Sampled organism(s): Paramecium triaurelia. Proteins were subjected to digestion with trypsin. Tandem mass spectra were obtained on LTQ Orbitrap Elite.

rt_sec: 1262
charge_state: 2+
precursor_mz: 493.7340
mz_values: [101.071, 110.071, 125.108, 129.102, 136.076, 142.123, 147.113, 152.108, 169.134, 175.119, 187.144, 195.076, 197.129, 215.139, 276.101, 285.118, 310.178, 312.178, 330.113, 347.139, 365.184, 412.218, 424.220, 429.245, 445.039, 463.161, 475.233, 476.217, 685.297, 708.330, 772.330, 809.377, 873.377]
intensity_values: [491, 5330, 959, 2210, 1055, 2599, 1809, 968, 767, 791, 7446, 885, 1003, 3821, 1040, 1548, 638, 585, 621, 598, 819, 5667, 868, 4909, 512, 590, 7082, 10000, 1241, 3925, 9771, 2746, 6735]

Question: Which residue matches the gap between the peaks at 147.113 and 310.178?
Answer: Delta = 163.065; match: tyrosine (Y) (residue mass 163.063).

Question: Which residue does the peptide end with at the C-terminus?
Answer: K (lysine).

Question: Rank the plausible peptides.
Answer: LTSNM[+15.9949]NYK 0.99

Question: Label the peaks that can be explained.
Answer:
147.11 → y_1 +K
310.18 → y_2 +Y
424.22 → y_3 +N
685.30 → y_5 +NM[+15.9949]
772.33 → y_6 +S
873.38 → y_7 +T
215.14 → b_2 +LT
129.10 → y_1-H2O
708.33 → y_6-CH4SO
809.38 → y_7-CH4SO
197.13 → b_2-H2O
187.14 → a_2
463.16 → SNM[+15.9949]N internal
136.08 → imm. Y

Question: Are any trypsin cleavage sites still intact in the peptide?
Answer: The peptide contains none.